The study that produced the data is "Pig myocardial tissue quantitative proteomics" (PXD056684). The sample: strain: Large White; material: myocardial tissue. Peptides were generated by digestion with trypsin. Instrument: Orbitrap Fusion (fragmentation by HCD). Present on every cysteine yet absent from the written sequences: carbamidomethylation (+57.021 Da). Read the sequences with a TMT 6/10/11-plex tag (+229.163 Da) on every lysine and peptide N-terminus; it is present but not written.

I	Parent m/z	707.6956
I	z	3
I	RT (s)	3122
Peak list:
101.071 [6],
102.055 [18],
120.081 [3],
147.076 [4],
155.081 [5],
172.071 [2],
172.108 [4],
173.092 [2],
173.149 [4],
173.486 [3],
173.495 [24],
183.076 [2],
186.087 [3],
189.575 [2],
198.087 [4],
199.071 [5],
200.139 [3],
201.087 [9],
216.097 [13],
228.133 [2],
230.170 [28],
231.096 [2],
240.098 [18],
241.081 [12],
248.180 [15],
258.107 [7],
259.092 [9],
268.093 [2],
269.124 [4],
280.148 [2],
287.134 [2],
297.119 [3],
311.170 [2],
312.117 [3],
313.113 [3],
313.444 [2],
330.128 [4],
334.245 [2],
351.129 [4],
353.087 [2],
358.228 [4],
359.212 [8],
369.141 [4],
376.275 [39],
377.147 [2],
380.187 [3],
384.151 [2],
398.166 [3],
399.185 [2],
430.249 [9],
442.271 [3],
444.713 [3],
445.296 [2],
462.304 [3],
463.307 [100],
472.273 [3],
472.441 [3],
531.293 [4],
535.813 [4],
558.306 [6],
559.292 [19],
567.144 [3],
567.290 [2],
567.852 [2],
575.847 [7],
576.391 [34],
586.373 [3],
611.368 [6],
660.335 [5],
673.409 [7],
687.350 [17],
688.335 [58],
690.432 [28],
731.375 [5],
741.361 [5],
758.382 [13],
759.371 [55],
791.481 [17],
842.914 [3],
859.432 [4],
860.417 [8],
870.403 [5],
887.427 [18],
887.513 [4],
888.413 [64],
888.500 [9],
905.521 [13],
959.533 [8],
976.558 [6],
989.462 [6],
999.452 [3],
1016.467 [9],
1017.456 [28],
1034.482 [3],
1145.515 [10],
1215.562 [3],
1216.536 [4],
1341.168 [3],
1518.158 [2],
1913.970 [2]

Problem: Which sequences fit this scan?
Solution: Q(+0.98)AEEAEEQANTNLSK (confidence 99%)

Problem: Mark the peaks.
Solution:
mz,ion
101.071,imm Q
102.055,imm E
173.092,internal AE-CO
183.076,internal AE-H2O
186.087,internal AN
198.087,internal NT-H2O
200.139,internal NL-CO
201.087,internal AE
216.097,internal NT
228.133,internal NL
230.170,whole tag
231.096,internal EE-CO
240.098,internal EQ-H2O
241.081,internal EE-H2O
258.107,internal EQ
259.092,internal EE
269.124,internal ANT-H2O
287.134,internal ANT
312.117,internal AEE-H2O
330.128,internal AEE
359.212,b1
376.275,y1
430.249,b2
445.296,y2-H2O
463.307,y2
531.293,a3
559.292,b3
576.391,y3
660.335,a4
673.409,y4-NH3
688.335,b4
690.432,y4
731.375,a5
741.361,b5-H2O
759.371,b5
791.481,y5
860.417,a6
870.403,b6-H2O
887.513,y6-H2O
888.413,b6
888.500,y6-NH3
905.521,y6
959.533,y7-NH3
976.558,y7
989.462,a7
999.452,b7-H2O
1017.456,b7
1145.515,b8

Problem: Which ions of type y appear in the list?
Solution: y1, y2, y3, y4, y5, y6 and y7.

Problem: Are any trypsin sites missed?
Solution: No site was missed.